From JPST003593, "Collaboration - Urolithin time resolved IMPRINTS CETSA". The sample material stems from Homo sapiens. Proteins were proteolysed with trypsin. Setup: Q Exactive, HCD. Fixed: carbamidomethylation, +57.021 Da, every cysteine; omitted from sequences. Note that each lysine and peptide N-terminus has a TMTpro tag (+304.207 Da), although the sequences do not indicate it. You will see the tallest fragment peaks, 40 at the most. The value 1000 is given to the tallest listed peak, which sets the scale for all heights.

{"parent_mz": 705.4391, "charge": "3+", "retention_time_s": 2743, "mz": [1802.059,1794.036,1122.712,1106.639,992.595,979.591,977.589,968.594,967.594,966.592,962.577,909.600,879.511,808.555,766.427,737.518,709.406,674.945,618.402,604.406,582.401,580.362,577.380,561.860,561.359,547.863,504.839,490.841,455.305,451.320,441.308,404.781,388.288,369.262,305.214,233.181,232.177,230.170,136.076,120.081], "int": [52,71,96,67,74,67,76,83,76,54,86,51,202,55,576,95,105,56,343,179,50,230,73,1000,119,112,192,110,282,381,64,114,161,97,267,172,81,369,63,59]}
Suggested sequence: KATVNLLGEEK
Conf.: 99%
Molecular formula: C76[13C]21H167N17[15N]6O27
Monoisotopic mass: 2113.2928 Da
Precursor mass error: +1.2 ppm
Organism: Homo sapiens
Precursor neutral mass: 2113.295 Da
Matched peaks:
305.21 intact tag
369.26 b1++
404.78 b2++
451.32 y1
455.31 b3++
504.84 b4++
561.86 b5++
580.36 y2
618.40 b6++
674.95 b7++
709.41 y3
737.52 b1
766.43 y4
808.56 b2
879.51 y5
909.60 b3
992.60 y6
1106.64 y7
1122.71 b5